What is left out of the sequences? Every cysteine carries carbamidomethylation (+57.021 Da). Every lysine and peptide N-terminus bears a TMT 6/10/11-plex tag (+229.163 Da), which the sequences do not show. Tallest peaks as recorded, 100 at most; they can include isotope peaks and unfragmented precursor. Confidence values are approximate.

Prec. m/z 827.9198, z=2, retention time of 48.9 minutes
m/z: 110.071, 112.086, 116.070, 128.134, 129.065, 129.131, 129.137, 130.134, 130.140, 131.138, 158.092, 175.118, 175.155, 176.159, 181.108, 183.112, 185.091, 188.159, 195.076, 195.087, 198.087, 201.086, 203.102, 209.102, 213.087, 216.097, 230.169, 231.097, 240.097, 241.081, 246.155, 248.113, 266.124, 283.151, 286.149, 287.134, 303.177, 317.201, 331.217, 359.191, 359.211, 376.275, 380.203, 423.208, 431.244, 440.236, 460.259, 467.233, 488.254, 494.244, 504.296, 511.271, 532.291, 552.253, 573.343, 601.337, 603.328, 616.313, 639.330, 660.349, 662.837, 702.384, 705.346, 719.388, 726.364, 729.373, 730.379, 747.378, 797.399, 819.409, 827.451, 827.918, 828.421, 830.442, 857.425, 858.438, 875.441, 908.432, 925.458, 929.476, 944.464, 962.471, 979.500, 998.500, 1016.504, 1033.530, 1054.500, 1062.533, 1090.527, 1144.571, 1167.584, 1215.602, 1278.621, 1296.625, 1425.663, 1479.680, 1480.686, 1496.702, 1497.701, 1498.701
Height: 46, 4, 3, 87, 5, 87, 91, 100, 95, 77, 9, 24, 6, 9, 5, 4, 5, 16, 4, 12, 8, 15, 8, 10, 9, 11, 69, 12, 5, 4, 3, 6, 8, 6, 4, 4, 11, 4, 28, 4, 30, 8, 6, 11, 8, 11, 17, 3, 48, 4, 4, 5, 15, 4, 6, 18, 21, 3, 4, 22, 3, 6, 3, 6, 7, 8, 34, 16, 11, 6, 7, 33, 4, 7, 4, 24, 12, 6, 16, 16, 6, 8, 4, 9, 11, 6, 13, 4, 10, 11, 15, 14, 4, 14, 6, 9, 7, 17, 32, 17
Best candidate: EELEQASQAHGAR (0.99)
Modifications: only the fixed ones
Molecular formula: C65[13C]4H112N21[15N]O25
Share of listed intensity explained: 75%
Cleavages seen: 12 of 12
Protein: Nuclear mitotic apparatus protein 1 (NUMA1, Q14980)
Position in protein: 483-495
Organism: Homo sapiens
Precursor neutral mass: 1653.825 Da
Peaks accounted for: 110.07 immonium H, 112.09 immonium R-NH3, 128.13 reporter ion, 129.07 GA internal, 129.13 reporter ion, 129.14 reporter ion, 130.13 reporter ion, 130.14 reporter ion, 131.14 reporter ion, 158.09 y1-NH3, 175.12 y1, 181.11 AH-CO internal, 195.09 HG internal, 198.09 SQ-H2O internal, 209.10 AH internal, 216.10 SQ internal, 230.17 intact tag, 246.16 y2, 266.12 AHG internal, 286.15 y3-NH3, 287.13 QAS internal, 303.18 y3, 331.22 a1, 359.21 b1, 423.21 y4-NH3, 440.24 y4, 460.26 a2, 488.25 b2, 494.24 y5-NH3, 511.27 y5, 573.34 a3, 601.34 b3, 639.33 y6, 702.38 a4, 705.35 b11^2+, 726.36 y7, 730.38 b4, 797.40 y8, 819.41 parent-NH3^2+, 827.92 parent^2+, 828.42 parent^2+ 13C, 830.44 a5, 858.44 b5, 908.43 y9-NH3, 925.46 y9, 929.48 b6, 998.50 b7-H2O, 1016.50 b7, 1054.50 y10, 1144.57 b8, 1167.58 y11, 1215.60 b9, 1278.62 y12-H2O, 1296.63 y12

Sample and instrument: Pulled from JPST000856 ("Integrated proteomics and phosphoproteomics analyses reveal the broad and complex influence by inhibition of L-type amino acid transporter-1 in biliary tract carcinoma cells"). Organism of origin: Homo sapiens. The sample: strain: KKU-213; material: biliary tract cancer cells; extract: whole proteome. Protease: trypsin. MS instrument: Q Exactive.